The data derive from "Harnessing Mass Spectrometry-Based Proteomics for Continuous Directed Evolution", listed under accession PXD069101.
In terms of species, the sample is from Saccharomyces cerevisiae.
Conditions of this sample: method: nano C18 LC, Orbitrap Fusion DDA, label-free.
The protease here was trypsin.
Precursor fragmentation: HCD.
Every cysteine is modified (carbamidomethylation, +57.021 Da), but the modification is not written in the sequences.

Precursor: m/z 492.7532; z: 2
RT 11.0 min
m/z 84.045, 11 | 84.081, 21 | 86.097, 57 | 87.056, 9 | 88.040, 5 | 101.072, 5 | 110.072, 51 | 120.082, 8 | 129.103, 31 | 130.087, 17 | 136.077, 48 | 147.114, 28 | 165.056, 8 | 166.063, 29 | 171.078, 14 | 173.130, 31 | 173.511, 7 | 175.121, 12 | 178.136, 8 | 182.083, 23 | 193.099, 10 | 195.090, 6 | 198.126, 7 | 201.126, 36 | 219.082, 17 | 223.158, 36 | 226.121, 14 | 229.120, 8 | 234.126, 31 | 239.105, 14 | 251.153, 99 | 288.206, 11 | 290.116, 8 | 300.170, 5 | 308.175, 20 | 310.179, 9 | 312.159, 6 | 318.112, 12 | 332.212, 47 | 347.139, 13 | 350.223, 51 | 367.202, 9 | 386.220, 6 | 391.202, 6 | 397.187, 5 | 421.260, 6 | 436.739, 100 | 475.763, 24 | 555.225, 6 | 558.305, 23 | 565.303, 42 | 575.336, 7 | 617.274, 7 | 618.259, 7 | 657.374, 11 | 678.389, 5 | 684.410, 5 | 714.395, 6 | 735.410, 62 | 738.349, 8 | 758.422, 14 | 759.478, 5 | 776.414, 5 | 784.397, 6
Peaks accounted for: 182.08 = y(1) +Y, 239.11 = y(2) +G, 251.15 = b(2) +HL, 350.22 = b(3) +V, 575.34 = b(5) +PQ, 618.26 = y(6)-NH3, 332.21 = b(3)-H2O, 558.31 = b(5)-NH3, 223.16 = a(2), 397.19 = internal-PQGN, 84.05 = imm. Q-NH3, 86.10 = imm. L/I, 87.06 = imm. N, 101.07 = imm. Q, 110.07 = imm. H, 136.08 = imm. Y
Sequence: HLVPQGNGY (0.98)
PTMs: none
Chemical formula: C44H65N13O13
Monoisotopic mass: 983.4825 Da
Precursor error: +9.5 ppm
Bonds covered: 5 of 8
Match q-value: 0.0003
Species: Saccharomyces cerevisiae
Order not shown by the fragments: H1-L2, P4-Q5, G6-N7